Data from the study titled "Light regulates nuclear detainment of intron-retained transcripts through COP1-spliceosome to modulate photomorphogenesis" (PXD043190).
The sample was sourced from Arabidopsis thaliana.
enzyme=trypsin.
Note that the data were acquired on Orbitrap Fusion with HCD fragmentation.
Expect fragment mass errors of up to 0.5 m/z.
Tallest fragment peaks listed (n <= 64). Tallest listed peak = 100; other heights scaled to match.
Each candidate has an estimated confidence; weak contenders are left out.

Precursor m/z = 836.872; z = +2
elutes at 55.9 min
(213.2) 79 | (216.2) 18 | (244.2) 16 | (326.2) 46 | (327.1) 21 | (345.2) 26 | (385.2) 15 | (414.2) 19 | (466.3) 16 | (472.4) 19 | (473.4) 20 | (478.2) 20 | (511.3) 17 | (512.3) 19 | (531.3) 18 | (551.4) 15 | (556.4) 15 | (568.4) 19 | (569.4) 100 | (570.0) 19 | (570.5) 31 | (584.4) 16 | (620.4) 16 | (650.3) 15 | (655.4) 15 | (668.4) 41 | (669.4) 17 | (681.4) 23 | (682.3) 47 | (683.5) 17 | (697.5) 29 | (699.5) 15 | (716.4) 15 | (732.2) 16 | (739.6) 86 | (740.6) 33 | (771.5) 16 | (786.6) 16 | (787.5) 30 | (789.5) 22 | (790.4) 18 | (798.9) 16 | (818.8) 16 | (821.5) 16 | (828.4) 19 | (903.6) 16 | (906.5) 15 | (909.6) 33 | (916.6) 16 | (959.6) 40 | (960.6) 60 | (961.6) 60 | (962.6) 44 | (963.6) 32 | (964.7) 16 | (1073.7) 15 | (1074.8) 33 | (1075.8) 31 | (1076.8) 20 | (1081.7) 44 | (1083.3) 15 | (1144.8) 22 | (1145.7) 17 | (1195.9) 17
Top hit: AGSM[+15.9949]DNGDGIAVGWLGH [near certain, 99%]
Chemical formula: C70H105N21O25S
Protein match: Photosystem II CP47 reaction center protein (psbB, P56777)
Residues: 327-343
Observed mass: 1671.729 Da
Termini: one end was not made by the enzyme
Fragment assignments:
(213.2) 79 = y2 | (216.2) 18 = b3 | (244.2) 16 = n/a | (326.2) 46 = y3 | (327.1) 21 = n/a | (345.2) 26 = b4-H2O | (385.2) 15 = n/a | (414.2) 19 = n/a | (466.3) 16 = n/a | (472.4) 19 = n/a | (473.4) 20 = n/a | (478.2) 20 = b5 | (511.3) 17 = n/a | (512.3) 19 = y4 | (531.3) 18 = n/a | (551.4) 15 = y5-H2O | (556.4) 15 = n/a | (568.4) 19 = n/a | (569.4) 100 = y5 | (570.0) 19 = n/a | (570.5) 31 = n/a | (584.4) 16 = n/a | (620.4) 16 = n/a | (650.3) 15 = n/a | (655.4) 15 = n/a | (668.4) 41 = y6 | (669.4) 17 = y6 iso1 | (681.4) 23 = n/a | (682.3) 47 = n/a | (683.5) 17 = n/a | (697.5) 29 = n/a | (699.5) 15 = n/a | (716.4) 15 = n/a | (732.2) 16 = n/a | (739.6) 86 = y7 | (740.6) 33 = y7 iso1 | (771.5) 16 = n/a | (786.6) 16 = n/a | (787.5) 30 = n/a | (789.5) 22 = n/a | (790.4) 18 = n/a | (798.9) 16 = n/a | (818.8) 16 = n/a | (821.5) 16 = b9 | (828.4) 19 = n/a | (903.6) 16 = n/a | (906.5) 15 = a10 | (909.6) 33 = y9 | (916.6) 16 = n/a | (959.6) 40 = n/a | (960.6) 60 = n/a | (961.6) 60 = n/a | (962.6) 44 = n/a | (963.6) 32 = n/a | (964.7) 16 = n/a | (1073.7) 15 = n/a | (1074.8) 33 = n/a | (1075.8) 31 = n/a | (1076.8) 20 = n/a | (1081.7) 44 = y11 | (1083.3) 15 = n/a | (1144.8) 22 = n/a | (1145.7) 17 = n/a | (1195.9) 17 = n/a